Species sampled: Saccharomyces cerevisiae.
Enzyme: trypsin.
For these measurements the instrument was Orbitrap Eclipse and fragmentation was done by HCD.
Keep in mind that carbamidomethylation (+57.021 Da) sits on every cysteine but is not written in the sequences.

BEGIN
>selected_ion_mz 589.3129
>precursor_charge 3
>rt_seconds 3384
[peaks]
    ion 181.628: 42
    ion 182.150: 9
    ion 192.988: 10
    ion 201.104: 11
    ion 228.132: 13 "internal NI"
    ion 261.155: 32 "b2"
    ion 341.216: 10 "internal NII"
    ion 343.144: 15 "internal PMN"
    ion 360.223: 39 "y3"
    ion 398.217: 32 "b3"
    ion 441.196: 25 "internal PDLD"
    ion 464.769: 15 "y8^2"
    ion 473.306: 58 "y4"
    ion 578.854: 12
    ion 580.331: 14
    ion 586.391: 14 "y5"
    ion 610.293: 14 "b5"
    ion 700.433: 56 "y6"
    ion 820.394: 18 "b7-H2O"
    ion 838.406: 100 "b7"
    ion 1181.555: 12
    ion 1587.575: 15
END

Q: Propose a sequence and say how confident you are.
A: LFHPDLDPMNIIVNK (0.99)

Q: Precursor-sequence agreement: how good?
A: The deviation from the calculated m/z of 589.3150 is -3.6 ppm.